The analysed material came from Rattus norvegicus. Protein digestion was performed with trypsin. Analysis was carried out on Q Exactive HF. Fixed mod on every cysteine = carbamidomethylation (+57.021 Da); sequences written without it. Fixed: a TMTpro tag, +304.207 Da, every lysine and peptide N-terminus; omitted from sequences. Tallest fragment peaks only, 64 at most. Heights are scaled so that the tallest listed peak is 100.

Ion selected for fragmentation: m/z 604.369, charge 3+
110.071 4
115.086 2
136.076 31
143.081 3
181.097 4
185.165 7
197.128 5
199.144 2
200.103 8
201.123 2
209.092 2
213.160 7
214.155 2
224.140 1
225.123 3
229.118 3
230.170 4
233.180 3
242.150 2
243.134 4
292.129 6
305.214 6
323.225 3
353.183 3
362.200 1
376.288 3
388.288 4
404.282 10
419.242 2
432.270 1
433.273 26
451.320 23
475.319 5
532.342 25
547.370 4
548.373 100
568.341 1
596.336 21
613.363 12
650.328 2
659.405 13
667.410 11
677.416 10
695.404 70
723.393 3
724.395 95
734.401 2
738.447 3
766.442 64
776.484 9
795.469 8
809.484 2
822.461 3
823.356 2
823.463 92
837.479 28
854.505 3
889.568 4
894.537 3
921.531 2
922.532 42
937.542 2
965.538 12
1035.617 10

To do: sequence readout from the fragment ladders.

The precursor, m/z 604.369 with charge state 3+, has neutral mass 1810.085 Da.

y ions, from the C-terminus, starting at water plus a proton (19.018):
y1 451.320: +432.302 = K(+304.21)
y2 548.373: +97.053 = P
y3 677.416: +129.043 = E
y4 776.484: +99.068 = V
y5 889.568: +113.084 = L/I
What remains between the final y ion and the whole peptide (MH+)? 921.52 = residues left unassigned

b series, N-terminal end first, starting from the mass of a proton (1.007):
b1 433.273: +432.266 = Q with the terminal +304.21
b2 596.336: +163.063 = Y
b3 724.395: +128.059 = Q
b4 823.463: +99.068 = V
b5 922.532: +99.069 = V
b6 1035.617: +113.085 = L/I

Record: peptide QYQVVLVEPK, matched; mass 1810.085 Da, calculated. The mass differences alone cannot distinguish L from I.

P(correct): 99%
Peak labels:
136.076 Y immonium
185.165 internal VL-CO
199.144 internal VV
201.123 internal VE-CO
213.160 internal VL
229.118 internal VE
292.129 internal YQ
305.214 intact tag
433.273 b1
451.320 y1
548.373 y2
568.341 a2
596.336 b2
659.405 y3-H2O
677.416 y3
724.395 b3
776.484 y4
795.469 a4
823.463 b4
889.568 y5
894.537 a5
922.532 b5
1035.617 b6